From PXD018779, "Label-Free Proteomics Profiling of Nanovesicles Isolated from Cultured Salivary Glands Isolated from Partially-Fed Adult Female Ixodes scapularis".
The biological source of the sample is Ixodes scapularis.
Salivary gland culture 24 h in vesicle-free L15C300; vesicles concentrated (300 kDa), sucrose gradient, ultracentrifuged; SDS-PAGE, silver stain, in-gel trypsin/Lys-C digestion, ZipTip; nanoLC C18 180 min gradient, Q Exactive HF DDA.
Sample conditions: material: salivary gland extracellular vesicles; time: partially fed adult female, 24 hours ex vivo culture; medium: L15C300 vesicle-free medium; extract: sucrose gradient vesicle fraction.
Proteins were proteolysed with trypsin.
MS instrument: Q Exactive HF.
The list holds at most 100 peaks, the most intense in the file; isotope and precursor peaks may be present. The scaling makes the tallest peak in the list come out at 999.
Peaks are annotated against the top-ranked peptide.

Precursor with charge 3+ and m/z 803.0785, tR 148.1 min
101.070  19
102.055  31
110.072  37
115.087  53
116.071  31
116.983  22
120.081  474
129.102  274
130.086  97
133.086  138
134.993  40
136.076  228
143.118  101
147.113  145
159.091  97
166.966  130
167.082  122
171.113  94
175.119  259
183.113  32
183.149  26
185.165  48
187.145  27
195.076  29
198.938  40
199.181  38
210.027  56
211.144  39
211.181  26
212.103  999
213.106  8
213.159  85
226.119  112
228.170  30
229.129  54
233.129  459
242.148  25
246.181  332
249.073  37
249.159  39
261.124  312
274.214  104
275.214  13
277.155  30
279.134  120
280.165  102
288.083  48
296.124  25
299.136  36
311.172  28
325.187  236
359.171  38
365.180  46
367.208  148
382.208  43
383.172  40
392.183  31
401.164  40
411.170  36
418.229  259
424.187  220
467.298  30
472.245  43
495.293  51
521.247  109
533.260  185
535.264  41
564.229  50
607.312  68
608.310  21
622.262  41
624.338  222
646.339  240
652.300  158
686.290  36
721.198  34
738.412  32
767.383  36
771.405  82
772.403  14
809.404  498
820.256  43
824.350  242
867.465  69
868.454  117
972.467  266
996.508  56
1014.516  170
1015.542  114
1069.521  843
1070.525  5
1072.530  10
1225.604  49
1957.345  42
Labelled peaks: imm. E = 102.055; imm. F = 120.081; y1-H2O = 129.102; y1-NH3 = 130.086; imm. Y = 136.076; y1 = 147.113; b2-H2O = 226.119; y2-H2O = 228.170; y2 = 246.181; int(DGD) = 288.083; int(PNL) = 325.187; int(FPN) = 359.171; int(PNLG) = 382.208; int(YLD) = 392.183; int(LDGD) = 401.164; y4 = 418.229; int(PYY) = 424.187; int(PNLGL) = 495.293; y5 = 533.260; y9++ = 535.264; int(PNLGLE) = 624.338; y6 = 646.339; int(PYYLD) = 652.300; b7 = 738.412; y7 = 809.404; b8 = 867.465; y8 = 972.467; b9-H2O = 996.508; b9 = 1014.516; y9 = 1069.521; y9 iso1 = 1070.525; b19-H2O++ = 1072.530
ID: DKPNLGLEFPNLPYYLDGDVK (confidence 99%)
Mods: none; Monoisotopic mass: 2406.2107 Da; Mass error: +1.2 ppm; Matched intensity: 50%; Backbone bonds with an ion: 11 of 20; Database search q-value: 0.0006; Protein's organism: Ixodes scapularis; Order not fixed by the main ion series: D1-L7, P10-L12, G18-D19